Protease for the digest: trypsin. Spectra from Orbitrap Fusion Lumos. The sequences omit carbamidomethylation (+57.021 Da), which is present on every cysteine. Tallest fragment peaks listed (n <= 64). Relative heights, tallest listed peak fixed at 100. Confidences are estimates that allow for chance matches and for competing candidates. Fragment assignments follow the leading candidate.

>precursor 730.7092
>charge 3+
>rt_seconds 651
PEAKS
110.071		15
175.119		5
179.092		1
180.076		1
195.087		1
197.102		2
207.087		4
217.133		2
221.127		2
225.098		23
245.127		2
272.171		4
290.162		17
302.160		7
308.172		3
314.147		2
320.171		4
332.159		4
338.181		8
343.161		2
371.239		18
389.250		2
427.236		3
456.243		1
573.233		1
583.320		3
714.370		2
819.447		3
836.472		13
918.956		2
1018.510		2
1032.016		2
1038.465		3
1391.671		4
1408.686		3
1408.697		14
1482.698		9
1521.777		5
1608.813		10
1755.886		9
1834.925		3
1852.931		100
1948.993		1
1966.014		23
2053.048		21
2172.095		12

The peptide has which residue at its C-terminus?
R, that is, arginine.

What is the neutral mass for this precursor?
That works out to 2189.106 Da: (m/z − 1.00728) × 3.

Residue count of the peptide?
Peptide length = 19 residues.

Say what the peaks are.
m/z 1852.93: y16+
m/z 225.10: b2+
m/z 1966.01: y17+
m/z 2053.05: y18+
m/z 371.24: y3+
m/z 110.07: imm(H)
m/z 1408.70: y12+
m/z 836.47: y7+
m/z 1608.81: y14+
m/z 1755.89: y15+
m/z 338.18: b3+
m/z 175.12: y1+
m/z 1521.78: y13+
m/z 1391.67: y12-NH3+
m/z 320.17: b3-H2O+
m/z 207.09: b2-H2O+
m/z 272.17: y2+
m/z 332.16: internal-PFS
m/z 1834.93: y16-H2O+
m/z 583.32: y5+
m/z 819.45: y7-NH3+
m/z 197.10: a2+
m/z 217.13: internal-PF-CO
m/z 245.13: internal-PF
m/z 314.15: internal-PFS-H2O
m/z 1018.51: y18-NH3++
m/z 1948.99: y17-NH3+
m/z 573.23: internal-PSQME

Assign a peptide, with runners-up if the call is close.
HSLPFSLPSQMEPRPDVPR (confidence 0.99)

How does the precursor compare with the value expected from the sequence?
From the calculated m/z, 730.7090, an error of +0.3 ppm follows.

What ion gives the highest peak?
That's y16+ at m/z 1852.931, in other words the last 16 residues (PFSLPSQMEPRPDVPR), charge 1+.

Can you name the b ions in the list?
b2 and b3.